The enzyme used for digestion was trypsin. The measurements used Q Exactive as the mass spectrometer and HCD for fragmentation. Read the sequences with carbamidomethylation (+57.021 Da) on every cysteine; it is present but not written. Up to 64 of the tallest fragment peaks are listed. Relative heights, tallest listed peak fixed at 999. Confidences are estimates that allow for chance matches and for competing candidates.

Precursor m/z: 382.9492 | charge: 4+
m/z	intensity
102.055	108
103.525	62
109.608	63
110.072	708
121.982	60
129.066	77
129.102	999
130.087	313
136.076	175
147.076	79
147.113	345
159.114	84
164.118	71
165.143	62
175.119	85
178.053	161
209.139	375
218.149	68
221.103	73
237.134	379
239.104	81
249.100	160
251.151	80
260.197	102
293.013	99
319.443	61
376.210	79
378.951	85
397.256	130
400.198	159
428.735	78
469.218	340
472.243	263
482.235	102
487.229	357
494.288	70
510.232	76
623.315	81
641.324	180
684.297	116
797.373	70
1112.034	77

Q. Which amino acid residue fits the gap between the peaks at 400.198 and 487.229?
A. For a gap of 87.031, the match is serine (S), with residue mass 87.032.

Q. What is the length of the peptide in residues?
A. Peptide length = 13 residues.

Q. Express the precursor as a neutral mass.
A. 1527.768 Da, which is the difference m/z − 1.00728 multiplied by 4.

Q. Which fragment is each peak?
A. y1-18 = 129.102; imm(H) = 110.072; b2 = 237.134; a2 = 209.139; b4 = 487.229; y1 = 147.113; b4-18 = 469.218; y1-17 = 130.087; y8(2+) = 472.243; y5 = 641.324; imm(Y) = 136.076; b3 = 400.198; y3 = 397.256; imm(E) = 102.055; y2 = 260.197; y5-18 = 623.315; HI internal = 251.151; y6-18(2+) = 376.210; KEDH internal = 510.232

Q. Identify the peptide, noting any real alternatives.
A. HVYSVSSKEDHIK
Certainty: almost certain, 99%

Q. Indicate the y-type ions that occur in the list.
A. y1, y2, y3, y5 and y8.